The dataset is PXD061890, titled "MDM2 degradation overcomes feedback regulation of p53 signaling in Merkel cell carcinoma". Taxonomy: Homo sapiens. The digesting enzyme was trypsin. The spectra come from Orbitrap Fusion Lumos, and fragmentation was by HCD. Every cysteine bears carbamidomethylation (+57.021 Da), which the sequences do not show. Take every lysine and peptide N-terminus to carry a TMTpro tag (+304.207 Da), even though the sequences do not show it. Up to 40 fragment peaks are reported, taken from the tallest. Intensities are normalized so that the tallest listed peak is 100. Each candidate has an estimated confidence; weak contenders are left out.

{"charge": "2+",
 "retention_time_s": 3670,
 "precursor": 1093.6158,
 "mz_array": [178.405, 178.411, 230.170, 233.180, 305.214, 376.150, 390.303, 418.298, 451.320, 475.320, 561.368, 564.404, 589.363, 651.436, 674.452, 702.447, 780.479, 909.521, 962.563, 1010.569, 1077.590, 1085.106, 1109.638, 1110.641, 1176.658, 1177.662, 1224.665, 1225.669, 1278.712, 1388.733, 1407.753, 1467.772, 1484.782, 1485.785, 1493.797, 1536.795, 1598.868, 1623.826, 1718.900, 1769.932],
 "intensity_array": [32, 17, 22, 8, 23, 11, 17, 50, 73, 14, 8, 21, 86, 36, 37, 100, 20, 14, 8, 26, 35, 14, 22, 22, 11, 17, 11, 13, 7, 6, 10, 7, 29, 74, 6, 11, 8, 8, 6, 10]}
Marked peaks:
ion	m/z
whole tag	305.214
a_1	390.303
b_1	418.298
y_1	451.320
y_3	651.436
y_4	780.479
b_8	1077.590
prec-NH3 2+	1085.106
y_7	1109.638
y_7 13C	1110.641
b_11-H2O	1388.733
Candidates, best first:
1. LASM(ox)SPIGTDLETVK: high, 90%
PTMs: oxidation on M4; Formula: C83[13C]14H166N18[15N]4O31S; Calculated monoisotopic mass: 2185.2161 Da; Error: +0.4 ppm; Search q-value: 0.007; Organism: Homo sapiens